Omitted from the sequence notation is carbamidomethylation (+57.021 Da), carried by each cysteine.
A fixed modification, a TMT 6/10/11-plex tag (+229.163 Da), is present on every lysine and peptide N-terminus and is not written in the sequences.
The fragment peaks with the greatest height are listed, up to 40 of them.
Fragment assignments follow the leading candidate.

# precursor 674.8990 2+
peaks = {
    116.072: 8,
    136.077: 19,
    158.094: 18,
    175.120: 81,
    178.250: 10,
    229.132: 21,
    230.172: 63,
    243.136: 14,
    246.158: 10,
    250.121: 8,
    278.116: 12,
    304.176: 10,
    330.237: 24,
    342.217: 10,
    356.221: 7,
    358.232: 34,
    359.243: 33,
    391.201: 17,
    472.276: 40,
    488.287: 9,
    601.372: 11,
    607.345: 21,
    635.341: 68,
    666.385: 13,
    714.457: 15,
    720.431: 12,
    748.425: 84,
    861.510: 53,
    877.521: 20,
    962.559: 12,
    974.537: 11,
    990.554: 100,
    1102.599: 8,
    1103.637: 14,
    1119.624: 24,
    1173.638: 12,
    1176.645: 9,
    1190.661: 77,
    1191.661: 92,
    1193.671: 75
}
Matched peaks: 175.120 = y1; 246.158 = y2; 359.243 = y3; 488.287 = y4; 601.372 = y5; 714.457 = y6; 877.521 = y7; 358.232 = b1; 472.276 = b2; 635.341 = b3; 748.425 = b4; 861.510 = b5; 990.554 = b6; 1103.637 = b7; 158.094 = y1-NH3; 229.132 = y2-NH3; 342.217 = y3-NH3; 974.537 = y8-NH3; 330.237 = a1; 607.345 = a3; 720.431 = a4; 962.559 = a6; 666.385 = prec-NH3²⁺; 243.136 = LE internal; 250.121 = NY-CO internal; 278.116 = NY internal; 356.221 = LLE internal; 391.201 = NYL internal; 136.077 = imm(Y); 230.172 = tag ion
Suggested sequence: QNYLLEIAR (confidence 99%)
Modifications: only the fixed ones
Share of listed intensity explained: 73%
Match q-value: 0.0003
From protein: ATP synthase subunit delta (atpH, B8FZ37)
Protein positions: 86-94
Order not fixed by the main ion series: none

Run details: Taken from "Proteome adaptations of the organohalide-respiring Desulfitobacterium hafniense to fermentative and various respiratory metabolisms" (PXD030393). Sampled organism(s): Desulfitobacterium hafniense DCB-2. Sample conditions: strain: DCB-2; material: cells; extract: OFF-Gel peptide fraction; fraction: 05. enzyme=trypsin. Spectra were acquired by HCD fragmentation; the instrument was Orbitrap Fusion Lumos.